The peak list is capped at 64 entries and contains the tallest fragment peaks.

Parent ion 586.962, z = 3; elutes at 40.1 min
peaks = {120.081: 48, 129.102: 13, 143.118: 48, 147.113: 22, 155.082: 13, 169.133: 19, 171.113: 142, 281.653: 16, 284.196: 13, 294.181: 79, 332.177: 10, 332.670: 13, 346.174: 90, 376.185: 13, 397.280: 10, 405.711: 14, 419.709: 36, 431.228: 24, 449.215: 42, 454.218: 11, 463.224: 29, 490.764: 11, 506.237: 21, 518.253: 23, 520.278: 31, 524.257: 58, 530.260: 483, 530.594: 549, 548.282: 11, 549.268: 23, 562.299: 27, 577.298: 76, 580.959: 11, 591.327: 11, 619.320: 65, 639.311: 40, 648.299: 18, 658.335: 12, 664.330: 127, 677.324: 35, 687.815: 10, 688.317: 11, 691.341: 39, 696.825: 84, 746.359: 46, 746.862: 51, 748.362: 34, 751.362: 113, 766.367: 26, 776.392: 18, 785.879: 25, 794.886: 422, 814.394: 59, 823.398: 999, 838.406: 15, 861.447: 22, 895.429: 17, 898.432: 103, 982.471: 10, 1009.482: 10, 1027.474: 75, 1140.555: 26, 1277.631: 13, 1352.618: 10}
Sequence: IGPVDHIEFSSGPEFK
Posterior probability: 0.99
Other contenders: none
Chemical formula: C81H119N19O25; Theoretical neutral mass: 1757.8625 Da; Cleavages seen: 14 of 15; Order taken from the database: P13-E14
Fragment ions: 147.11 is y1, 294.18 is y2, 520.28 is y4, 577.30 is y5, 664.33 is y6, 332.67 is y6^2+, 751.36 is y7, 376.19 is y7^2+, 898.43 is y8, 1027.47 is y9, 1140.56 is y10, 639.31 is y11^2+, 696.83 is y12^2+, 746.36 is y13^2+, 794.89 is y14^2+, 530.26 is y14^3+, 823.40 is y15^2+, 549.27 is y15^3+, 171.11 is b2, 619.32 is b6, 861.45 is b8, 431.23 is b8^2+, 548.28 is b10^2+, 129.10 is y1-H2O, 687.82 is y12-H2O^2+, 688.32 is y12-NH3^2+, 785.88 is y14-H2O^2+, 814.39 is y15-H2O^2+, 143.12 is a2, 591.33 is a6, 580.96 is precursor-H2O^3+, 155.08 is int(GP), 449.22 is int(PVDH), 562.30 is int(PVDHI), 691.34 is int(PVDHIE), 120.08 is imm(F), 530.59 is y14^3+ iso1, 746.86 is y13^2+ iso1

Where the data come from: Fragmentation was carried out by HCD. Origin: chemical peptide synthesis.